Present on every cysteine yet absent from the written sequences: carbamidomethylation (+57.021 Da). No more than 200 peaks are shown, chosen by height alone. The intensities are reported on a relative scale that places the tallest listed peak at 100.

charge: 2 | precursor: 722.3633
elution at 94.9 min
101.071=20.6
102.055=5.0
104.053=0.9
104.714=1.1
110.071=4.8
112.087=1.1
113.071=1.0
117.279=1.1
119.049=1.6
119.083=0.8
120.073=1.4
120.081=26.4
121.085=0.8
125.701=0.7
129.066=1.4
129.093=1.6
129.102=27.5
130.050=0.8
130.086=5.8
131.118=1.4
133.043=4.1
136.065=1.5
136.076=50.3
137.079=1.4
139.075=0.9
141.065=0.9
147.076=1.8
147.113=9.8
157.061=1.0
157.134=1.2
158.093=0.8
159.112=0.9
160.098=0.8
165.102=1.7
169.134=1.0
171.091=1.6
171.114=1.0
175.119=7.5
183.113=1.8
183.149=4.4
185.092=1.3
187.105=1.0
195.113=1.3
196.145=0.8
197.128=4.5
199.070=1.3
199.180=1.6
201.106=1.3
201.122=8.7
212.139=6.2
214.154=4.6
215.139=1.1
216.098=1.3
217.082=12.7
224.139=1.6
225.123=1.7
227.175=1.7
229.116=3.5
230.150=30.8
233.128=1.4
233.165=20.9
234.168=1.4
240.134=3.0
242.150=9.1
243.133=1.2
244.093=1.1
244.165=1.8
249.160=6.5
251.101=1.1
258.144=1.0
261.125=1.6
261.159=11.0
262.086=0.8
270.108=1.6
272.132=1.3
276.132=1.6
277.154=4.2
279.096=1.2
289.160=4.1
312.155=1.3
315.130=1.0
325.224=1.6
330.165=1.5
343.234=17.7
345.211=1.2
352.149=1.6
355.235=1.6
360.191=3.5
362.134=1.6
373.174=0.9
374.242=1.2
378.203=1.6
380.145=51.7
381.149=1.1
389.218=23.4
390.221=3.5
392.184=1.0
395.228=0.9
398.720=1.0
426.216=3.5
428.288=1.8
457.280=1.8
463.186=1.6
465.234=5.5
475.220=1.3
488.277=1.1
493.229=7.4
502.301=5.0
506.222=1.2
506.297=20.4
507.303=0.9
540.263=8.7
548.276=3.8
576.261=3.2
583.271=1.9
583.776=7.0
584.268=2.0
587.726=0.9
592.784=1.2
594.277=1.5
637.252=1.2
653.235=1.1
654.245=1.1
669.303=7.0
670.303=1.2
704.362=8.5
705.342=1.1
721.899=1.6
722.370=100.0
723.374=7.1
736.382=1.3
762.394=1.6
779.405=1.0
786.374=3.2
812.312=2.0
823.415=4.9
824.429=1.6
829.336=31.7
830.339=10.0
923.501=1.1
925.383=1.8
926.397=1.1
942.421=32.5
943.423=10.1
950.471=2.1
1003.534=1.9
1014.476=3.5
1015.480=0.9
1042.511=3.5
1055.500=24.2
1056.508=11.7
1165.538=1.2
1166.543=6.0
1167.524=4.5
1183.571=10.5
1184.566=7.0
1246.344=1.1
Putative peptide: FLQLLCENHNR (confidence 0.99)
Error: +2.2 ppm
Explained intensity: 37%
Annotation:
942.421  y7
829.336  y6
120.081  Imm-F
1055.500  y8
389.218  b3
233.165  a2
101.071  Imm-Q
1056.508  y8 isotope
261.159  b2
1183.571  y9
943.423  y7 isotope
830.339  y6 isotope
540.263  y4
175.119  y1
1184.566  y9 isotope
583.776  y9-NH3++
669.303  y5
1166.543  y9-NH3
102.055  Imm-E
502.301  b4
110.071  Imm-H
133.043  Imm-C(cam)
289.160  y2
390.221  b3 isotope
426.216  y3
812.312  y6-NH3
583.271  y9-H2O++
925.383  y7-NH3
355.235  internal-LQL
234.168  a2 isotope
272.132  y2-NH3
1165.538  y9-H2O
670.303  y5 isotope
381.149  internal-ENH
112.087  Imm-R-NH3
158.093  y1-NH3
121.085  Imm-F isotope

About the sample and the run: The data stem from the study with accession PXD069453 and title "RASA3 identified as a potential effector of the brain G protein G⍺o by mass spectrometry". Sampled organism(s): Mus musculus. Recorded for this sample: material: whole brain lysate immunoprecipitate; treatment: anti-Gαo IP, GDP; dose: 100 µM nucleotide; extract: gel plug in-gel tryptic digest. Protease used: trypsin. These are HCD spectra acquired on Q Exactive Plus.